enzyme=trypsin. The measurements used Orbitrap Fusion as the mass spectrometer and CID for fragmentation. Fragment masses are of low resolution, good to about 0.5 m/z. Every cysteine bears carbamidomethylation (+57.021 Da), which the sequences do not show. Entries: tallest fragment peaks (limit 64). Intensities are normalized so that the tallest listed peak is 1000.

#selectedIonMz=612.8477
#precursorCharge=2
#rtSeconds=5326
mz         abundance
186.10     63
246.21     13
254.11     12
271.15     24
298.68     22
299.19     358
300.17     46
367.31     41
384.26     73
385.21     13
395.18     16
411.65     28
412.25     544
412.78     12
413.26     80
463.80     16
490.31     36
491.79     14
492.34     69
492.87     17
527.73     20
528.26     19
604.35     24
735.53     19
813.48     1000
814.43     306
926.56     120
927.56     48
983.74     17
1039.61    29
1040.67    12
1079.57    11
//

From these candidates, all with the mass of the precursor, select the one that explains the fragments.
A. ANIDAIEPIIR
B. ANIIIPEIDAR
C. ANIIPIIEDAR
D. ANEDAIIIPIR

Choice C, ANIIPIIEDAR. Totals of matched b and y ions: 5 for A, 8 for B, 10 for C and 3 for D.

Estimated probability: 0.99
Annotation:
813.48 → y7
412.25 → b4
299.19 → b3
814.43 → y7 isotope
926.56 → y8
384.26 → a4
492.34 → b5-NH3
186.10 → b2
927.56 → y8 isotope
490.31 → y4
1039.61 → y9
271.15 → a3
735.53 → b7
246.21 → y2
1040.67 → y9 isotope